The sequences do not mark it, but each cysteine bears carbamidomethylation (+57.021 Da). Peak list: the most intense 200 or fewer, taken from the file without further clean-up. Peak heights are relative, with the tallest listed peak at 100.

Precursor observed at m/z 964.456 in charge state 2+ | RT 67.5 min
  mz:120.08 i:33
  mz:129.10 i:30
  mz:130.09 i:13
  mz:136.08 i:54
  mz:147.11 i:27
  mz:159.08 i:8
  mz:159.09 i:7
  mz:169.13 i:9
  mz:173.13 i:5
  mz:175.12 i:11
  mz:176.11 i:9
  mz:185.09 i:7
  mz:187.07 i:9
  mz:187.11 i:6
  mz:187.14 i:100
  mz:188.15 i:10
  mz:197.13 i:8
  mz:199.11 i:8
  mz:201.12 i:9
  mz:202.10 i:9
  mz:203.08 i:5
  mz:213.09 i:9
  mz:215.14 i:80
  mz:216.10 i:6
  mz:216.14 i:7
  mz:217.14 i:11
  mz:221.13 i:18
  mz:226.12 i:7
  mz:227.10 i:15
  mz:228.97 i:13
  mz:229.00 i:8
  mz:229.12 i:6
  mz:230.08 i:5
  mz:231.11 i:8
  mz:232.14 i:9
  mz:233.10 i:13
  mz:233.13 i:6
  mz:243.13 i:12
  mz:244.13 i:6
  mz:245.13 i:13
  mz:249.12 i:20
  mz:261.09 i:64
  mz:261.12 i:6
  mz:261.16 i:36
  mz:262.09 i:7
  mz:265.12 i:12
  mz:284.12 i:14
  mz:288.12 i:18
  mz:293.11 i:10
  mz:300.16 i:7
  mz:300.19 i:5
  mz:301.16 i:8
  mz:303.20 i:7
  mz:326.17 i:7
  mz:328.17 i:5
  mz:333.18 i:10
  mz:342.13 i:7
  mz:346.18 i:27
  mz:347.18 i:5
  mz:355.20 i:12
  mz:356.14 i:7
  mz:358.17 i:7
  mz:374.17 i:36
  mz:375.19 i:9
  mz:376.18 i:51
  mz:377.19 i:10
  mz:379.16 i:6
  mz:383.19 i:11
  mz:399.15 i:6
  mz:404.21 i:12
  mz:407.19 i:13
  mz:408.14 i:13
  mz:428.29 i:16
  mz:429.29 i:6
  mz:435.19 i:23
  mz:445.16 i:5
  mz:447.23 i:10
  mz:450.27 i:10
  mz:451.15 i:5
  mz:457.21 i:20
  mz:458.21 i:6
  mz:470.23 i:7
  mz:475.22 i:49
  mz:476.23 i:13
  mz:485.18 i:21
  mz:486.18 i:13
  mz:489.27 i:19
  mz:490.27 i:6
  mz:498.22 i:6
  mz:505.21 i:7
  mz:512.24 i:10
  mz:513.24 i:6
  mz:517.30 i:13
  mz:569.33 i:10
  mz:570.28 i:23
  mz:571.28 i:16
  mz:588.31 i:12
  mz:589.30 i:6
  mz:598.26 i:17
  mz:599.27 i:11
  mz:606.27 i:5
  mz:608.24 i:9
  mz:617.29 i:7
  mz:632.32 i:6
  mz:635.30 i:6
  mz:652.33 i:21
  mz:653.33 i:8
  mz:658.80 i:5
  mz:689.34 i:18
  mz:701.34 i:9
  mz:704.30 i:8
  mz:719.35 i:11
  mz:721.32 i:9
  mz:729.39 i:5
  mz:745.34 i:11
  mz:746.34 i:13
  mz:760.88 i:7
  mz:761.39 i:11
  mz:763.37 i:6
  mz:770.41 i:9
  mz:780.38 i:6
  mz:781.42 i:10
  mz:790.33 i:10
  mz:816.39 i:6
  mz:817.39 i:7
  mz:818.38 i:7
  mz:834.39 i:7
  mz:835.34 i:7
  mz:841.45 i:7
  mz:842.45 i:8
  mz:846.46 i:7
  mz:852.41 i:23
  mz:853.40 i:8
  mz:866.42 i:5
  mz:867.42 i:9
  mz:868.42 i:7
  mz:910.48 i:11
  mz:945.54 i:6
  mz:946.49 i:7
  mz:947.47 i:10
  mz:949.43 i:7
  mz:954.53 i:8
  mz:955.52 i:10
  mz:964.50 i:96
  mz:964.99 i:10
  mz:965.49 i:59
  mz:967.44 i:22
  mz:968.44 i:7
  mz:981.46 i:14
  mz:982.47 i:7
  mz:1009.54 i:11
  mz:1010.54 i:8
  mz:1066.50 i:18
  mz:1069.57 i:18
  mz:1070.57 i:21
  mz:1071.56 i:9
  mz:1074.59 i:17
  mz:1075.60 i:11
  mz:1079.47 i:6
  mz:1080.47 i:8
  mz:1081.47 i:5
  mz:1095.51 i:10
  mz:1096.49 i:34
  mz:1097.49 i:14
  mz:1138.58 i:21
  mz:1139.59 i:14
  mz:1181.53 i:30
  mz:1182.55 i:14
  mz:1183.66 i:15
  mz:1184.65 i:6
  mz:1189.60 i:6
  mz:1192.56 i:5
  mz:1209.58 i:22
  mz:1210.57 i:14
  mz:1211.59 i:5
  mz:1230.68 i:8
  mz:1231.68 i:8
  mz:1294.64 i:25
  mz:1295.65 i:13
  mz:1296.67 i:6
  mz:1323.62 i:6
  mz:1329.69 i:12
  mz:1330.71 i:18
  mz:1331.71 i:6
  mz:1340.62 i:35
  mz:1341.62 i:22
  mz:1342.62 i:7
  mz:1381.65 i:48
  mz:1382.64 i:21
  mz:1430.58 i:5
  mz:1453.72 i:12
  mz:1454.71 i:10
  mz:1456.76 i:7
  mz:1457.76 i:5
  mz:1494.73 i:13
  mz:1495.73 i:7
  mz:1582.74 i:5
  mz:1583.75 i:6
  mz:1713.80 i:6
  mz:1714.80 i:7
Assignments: 147.11 is y1; 261.16 is y2; 376.18 is y3; 489.27 is y4; 652.33 is y5; 780.38 is y6; 867.42 is y7; 981.46 is y8; 1096.49 is y9; 1209.58 is y10; 1340.62 is y11; 1453.72 is y12; 1582.74 is y13; 1713.80 is y14; 215.14 is b2; 346.18 is b3; 475.22 is b4; 588.31 is b5; 719.35 is b6; 947.47 is b8; 129.10 is y1-H2O; 130.09 is y1-NH3; 244.13 is y2-NH3; 358.17 is y3-H2O; 635.30 is y5-NH3; 763.37 is y6-NH3; 1079.47 is y9-NH3; 1192.56 is y10-NH3; 197.13 is b2-H2O; 328.17 is b3-H2O; 457.21 is b4-H2O; 701.34 is b6-H2O; 187.14 is a2; 447.23 is a4; 374.17 is IME internal; 379.16 is SQY internal; 445.16 is DNSQ internal; 136.08 is imm. Y; 188.15 is a2 13C; 216.14 is b2 13C; 377.19 is y3 13C; 458.21 is b4-H2O 13C; 476.23 is b4 13C; 490.27 is y4 13C; 653.33 is y5 13C; 868.42 is y7 13C; 982.47 is y8 13C; 1080.47 is y9-NH3 13C; 1081.47 is y9-NH3 13C2; 1097.49 is y9 13C; 1341.62 is y11 13C; 1342.62 is y11 13C2; 1454.71 is y12 13C; 1583.75 is y13 13C; 1714.80 is y14 13C
Match: TIMEIMIDNSQYIN(+0.98)NK
Reliability: 95%
Mods: deamidation on N14; Elemental formula: C82H134N20O29S2; Theoretical neutral mass: 1926.9067 Da; Cleavages seen: 14 of 15

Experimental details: Recorded for this sample: organism: Metallosphaera javensis; material: whole cells; treatment: none (host monoculture). Protease for the digest: trypsin. MS instrument: Orbitrap Exploris 480 | fragmentation: HCD.